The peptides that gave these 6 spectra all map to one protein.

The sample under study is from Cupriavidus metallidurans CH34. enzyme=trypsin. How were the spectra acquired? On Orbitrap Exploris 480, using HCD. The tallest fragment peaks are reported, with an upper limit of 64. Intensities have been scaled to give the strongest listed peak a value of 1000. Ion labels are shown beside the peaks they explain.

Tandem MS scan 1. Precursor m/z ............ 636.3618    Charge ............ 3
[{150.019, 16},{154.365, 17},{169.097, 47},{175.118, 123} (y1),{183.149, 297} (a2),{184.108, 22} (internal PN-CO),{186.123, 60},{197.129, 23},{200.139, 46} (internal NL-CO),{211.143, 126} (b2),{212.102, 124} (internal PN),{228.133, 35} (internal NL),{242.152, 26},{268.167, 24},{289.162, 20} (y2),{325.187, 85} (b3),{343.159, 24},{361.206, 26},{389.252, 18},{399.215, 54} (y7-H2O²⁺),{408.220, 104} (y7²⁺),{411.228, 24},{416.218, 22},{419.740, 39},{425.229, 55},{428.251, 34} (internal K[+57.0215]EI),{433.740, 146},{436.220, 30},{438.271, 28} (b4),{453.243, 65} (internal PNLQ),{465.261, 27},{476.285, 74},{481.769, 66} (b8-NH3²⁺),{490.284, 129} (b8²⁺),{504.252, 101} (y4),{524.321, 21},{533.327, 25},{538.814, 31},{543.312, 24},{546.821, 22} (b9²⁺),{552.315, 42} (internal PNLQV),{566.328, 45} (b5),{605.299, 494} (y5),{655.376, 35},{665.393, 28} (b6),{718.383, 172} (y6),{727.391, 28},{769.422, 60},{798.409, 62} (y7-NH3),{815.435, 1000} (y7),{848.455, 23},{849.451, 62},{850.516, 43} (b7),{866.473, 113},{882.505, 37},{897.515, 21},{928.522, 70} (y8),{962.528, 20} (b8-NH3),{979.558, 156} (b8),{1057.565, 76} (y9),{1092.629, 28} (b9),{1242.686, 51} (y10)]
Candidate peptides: {"LPNLQVK[+57.0215]EIPITSQNR": "90%"}

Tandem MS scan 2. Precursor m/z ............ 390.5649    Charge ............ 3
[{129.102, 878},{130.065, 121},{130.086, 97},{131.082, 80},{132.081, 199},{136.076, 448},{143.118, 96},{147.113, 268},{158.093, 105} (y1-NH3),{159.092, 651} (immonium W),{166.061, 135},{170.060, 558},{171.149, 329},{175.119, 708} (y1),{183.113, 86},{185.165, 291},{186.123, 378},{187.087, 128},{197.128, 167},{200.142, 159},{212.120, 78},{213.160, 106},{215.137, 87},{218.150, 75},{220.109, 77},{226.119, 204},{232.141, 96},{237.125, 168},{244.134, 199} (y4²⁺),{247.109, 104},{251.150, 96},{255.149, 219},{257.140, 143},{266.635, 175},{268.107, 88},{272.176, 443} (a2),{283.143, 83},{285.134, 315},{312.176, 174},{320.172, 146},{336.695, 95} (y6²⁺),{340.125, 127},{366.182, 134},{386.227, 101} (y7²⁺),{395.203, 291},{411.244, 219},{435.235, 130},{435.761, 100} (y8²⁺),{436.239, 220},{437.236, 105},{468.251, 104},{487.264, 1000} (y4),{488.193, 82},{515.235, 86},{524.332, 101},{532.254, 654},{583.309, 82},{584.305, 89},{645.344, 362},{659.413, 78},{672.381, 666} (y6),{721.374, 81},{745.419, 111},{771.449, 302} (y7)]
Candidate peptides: {"WIVVGKPQSR": "99%"}

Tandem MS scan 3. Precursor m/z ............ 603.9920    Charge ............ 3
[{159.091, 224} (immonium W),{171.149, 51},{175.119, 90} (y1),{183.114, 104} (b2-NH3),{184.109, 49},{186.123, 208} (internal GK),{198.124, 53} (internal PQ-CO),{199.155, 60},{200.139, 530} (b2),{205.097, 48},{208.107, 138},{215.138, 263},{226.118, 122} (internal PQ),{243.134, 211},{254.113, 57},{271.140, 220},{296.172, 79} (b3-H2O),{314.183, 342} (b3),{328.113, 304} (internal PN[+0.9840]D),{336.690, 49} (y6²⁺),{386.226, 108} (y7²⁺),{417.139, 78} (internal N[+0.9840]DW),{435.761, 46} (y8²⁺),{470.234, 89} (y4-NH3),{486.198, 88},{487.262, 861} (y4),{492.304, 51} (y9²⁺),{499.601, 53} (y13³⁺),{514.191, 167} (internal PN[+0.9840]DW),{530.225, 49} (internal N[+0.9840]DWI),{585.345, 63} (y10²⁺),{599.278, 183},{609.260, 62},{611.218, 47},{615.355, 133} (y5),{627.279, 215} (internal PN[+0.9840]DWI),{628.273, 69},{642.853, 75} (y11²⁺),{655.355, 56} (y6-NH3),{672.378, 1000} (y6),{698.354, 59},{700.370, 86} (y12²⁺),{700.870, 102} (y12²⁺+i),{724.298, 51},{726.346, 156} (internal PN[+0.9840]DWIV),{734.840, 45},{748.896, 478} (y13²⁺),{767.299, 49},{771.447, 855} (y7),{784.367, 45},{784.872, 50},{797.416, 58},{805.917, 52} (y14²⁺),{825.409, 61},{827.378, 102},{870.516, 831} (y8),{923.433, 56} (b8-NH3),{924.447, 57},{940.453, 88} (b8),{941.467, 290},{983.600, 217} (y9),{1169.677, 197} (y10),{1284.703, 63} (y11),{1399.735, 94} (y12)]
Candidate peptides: {"AKNPN[+0.9840]DWIVVGKPQSR": "99%"}

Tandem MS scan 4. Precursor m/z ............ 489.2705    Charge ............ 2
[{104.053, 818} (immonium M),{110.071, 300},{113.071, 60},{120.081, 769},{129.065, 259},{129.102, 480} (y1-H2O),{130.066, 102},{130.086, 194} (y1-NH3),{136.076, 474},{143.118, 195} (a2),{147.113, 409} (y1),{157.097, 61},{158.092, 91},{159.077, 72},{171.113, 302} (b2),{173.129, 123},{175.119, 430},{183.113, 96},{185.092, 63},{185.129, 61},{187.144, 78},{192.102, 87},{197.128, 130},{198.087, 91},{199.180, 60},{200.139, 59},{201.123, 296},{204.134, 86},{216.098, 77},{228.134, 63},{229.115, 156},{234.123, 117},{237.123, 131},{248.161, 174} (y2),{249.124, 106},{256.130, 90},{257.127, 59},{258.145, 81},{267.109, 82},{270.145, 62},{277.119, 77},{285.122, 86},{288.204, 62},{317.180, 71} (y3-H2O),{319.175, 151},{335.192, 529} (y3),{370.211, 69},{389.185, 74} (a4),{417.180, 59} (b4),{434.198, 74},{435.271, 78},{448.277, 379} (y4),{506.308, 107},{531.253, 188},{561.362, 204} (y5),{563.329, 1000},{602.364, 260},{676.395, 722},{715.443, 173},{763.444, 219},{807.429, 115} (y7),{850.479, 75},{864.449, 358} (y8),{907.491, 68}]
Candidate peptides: {"LGMN[+0.9840]IISTK": "99%"}

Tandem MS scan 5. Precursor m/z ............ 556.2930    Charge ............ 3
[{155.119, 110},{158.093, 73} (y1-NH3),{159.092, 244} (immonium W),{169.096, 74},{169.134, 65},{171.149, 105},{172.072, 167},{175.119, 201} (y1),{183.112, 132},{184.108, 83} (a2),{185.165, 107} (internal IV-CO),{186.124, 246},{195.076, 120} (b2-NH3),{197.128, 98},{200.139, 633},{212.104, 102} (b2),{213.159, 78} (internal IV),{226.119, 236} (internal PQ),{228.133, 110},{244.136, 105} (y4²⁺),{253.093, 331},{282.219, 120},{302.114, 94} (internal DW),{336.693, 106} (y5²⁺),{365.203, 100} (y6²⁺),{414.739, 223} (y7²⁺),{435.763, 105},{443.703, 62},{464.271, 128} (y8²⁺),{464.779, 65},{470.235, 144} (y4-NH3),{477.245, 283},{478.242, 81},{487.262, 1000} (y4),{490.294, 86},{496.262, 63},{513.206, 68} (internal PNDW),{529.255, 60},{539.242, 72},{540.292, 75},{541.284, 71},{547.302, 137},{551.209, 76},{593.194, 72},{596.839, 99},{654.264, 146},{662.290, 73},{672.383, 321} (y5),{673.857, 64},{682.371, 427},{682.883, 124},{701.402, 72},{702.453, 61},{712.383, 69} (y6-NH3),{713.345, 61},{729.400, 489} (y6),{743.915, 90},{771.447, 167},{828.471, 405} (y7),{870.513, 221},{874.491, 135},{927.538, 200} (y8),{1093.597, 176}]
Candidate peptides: {"NPNDWIVVGK[+57.0215]PQSR": "90%"}

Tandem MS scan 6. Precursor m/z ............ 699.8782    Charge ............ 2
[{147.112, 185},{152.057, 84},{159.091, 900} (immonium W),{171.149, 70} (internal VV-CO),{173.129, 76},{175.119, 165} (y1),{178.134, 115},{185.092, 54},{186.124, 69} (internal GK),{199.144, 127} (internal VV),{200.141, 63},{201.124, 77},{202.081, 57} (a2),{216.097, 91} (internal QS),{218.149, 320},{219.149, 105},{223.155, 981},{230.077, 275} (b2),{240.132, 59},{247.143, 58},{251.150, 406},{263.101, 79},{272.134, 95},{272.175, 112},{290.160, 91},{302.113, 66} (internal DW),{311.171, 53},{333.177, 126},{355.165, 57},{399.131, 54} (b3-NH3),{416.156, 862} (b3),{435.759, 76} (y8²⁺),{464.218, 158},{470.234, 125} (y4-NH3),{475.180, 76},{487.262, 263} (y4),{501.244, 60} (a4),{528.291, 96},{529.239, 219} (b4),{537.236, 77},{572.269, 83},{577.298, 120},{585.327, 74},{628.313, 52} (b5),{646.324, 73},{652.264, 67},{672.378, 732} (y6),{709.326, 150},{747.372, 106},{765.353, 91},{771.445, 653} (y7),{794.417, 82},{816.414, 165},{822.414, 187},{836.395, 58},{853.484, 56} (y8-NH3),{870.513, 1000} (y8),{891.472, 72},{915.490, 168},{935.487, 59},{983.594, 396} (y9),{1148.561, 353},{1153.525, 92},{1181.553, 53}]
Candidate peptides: {"NDWIVVGKPQSR": "99%"}

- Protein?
  Glutamate and aspartate transporter subunit periplasmic-binding component of ABC superfamily (gltI, Q1LRE1).

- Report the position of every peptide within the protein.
  LPNLQVKEIPITSQNR (80-95), LGMNIISTK (174-182), AKNPNDWIVVGKPQSR (213-228), NPNDWIVVGKPQSR (215-228), NDWIVVGKPQSR (217-228), WIVVGKPQSR (219-228).

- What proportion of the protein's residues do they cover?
  The covered part amounts to 41 of 299 residues (14%).